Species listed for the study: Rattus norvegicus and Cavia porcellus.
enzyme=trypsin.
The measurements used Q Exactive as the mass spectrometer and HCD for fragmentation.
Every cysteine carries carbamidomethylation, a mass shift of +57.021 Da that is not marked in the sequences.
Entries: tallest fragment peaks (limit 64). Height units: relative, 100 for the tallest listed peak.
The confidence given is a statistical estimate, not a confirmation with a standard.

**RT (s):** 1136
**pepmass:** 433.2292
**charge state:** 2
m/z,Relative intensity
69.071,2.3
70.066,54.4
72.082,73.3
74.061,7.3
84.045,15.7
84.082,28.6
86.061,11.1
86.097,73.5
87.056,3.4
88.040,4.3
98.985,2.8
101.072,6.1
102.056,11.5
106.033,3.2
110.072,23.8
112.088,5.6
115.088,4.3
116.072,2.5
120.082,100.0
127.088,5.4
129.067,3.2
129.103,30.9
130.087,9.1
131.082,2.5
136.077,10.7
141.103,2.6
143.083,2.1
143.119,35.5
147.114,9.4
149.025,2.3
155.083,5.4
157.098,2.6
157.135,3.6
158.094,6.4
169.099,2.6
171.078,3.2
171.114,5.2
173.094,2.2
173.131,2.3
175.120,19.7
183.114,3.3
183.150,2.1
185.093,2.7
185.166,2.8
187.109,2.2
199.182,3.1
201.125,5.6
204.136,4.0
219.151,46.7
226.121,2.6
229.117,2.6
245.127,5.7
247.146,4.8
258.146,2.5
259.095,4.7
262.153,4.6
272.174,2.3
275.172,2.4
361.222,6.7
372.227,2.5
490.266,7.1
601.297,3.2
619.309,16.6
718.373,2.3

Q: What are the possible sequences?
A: FVEEVSR
Assignment confidence: very high

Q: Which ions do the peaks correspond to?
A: 72.082 V immonium, 84.045 E-H2O immonium, 102.056 E immonium, 112.088 R-NH3 immonium, 120.082 F immonium, 158.094 y_1-NH3, 175.120 y_1, 219.151 a_2, 245.127 y_2-NH3, 247.146 b_2, 262.153 y_2, 361.222 y_3, 490.266 y_4, 601.297 y_5-H2O, 619.309 y_5, 718.373 y_6

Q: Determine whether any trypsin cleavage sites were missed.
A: None were missed.

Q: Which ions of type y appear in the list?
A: y1, y2, y3, y4, y5 and y6.

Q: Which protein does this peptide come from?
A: Collagen alpha-2(VI) chain (Col6a2, A6JKC0, Rattus norvegicus), residues 863 to 869.

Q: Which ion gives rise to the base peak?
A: Ion: F immonium. m/z: 120.082. Corresponds to the immonium ion of phenylalanine.